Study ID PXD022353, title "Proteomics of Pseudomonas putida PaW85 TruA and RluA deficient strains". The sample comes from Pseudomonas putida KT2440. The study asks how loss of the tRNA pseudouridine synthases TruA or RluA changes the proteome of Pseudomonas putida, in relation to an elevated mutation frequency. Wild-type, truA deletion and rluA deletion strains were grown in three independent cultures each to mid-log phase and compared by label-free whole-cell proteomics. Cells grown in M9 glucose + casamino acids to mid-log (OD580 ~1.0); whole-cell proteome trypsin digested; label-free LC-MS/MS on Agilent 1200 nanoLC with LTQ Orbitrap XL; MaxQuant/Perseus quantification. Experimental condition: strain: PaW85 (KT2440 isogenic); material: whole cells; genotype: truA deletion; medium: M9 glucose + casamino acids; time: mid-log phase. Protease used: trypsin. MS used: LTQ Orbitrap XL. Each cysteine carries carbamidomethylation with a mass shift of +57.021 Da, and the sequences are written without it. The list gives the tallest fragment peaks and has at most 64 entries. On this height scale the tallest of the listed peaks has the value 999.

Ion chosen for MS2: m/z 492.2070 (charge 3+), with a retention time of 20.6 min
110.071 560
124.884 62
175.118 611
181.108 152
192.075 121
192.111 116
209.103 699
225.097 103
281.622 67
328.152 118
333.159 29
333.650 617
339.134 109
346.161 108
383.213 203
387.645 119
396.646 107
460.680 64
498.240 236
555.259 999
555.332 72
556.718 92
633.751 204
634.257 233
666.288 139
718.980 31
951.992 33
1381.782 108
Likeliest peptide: AHHSEDDQGDAHR
Reliability: 99%
Alternatives: none found
Elemental formula: C57H83N23O24; Calculated mass: 1473.5981 Da; Precursor mass error: +0.7 ppm; Intensity explained: 93%; Bonds covered: 9 of 12; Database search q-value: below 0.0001; Organism: Pseudomonas putida; Neutral mass: 1473.599 Da; Order taken from the database: A1-H2, S4-E5, A11-H12
Peak identities:
110.071 560 imm(H)
124.884 62 unknown
175.118 611 y1
181.108 152 a2
192.075 121 unknown
192.111 116 y3^2
209.103 699 b2
225.097 103 int. HS
281.622 67 b5^2
328.152 118 b3-H2O
333.159 29 y6-H2O^2
333.650 617 y6-NH3^2
339.134 109 b6^2
346.161 108 b3
383.213 203 y3
387.645 119 b7-H2O^2
396.646 107 b7^2
460.680 64 b8^2
498.240 236 y4
555.259 999 y5
555.332 72 unknown
556.718 92 y10-NH3^2
633.751 204 y11^2
634.257 233 y11^2+i
666.288 139 y6-NH3
718.980 31 unknown
951.992 33 unknown
1381.782 108 unknown